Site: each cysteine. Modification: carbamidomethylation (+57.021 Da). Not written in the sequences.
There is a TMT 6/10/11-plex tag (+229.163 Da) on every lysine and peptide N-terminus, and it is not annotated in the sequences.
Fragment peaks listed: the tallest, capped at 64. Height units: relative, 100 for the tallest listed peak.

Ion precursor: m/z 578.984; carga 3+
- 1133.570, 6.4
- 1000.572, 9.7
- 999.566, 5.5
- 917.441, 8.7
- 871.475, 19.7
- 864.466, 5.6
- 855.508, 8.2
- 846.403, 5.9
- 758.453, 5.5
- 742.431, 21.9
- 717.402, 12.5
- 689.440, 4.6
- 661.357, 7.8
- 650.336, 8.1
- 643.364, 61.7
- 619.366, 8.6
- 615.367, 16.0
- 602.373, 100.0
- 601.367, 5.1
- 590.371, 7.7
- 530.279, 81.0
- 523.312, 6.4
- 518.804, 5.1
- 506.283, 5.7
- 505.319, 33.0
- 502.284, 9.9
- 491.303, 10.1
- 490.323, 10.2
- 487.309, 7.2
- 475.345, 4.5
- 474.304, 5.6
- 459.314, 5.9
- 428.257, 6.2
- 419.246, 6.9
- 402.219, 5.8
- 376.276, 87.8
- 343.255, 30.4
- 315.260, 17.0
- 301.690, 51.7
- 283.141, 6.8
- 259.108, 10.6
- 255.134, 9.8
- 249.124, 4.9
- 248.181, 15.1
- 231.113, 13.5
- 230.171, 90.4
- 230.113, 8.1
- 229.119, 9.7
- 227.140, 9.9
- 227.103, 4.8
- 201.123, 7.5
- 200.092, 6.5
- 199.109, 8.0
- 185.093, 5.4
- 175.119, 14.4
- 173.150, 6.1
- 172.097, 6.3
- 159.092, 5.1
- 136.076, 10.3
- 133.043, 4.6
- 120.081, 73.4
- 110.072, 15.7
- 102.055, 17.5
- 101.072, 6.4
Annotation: 376.276 y1 +K | 505.319 y2 +E | 602.373 y3 +P | 301.690 y3^2+ | 717.402 y4 +D | 864.466 y5 +F | 402.219 b2 +DG | 530.279 b3 +Q | 643.364 b4 +I | 742.431 b5 +V | 871.475 b6 +E | 1133.570 b8 +FD | 487.309 y2-H2O | 502.284 a3 | 615.367 a4 | 199.109 int PE-CO | 201.123 int VE-CO | 227.103 int PE | 229.119 int VE | 101.072 imm. Q | 102.055 imm. E | 120.081 imm. F | 230.171 tag ion
Candidates:
1) DGQIVEFDPEK	99%
Modifications: only the fixed ones; Formula: C72[13C]8H125N15[15N]2O25; Calculated mass: 1733.9242 Da; Share of listed intensity explained: 68%; Bonds covered: 9 of 10; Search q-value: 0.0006; Measured neutral mass: 1733.930 Da; Order not fixed by the main ion series: D1-G2

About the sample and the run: The peptides result from digestion with trypsin. Mass spectrometer: Q Exactive. Fragmentation method: HCD.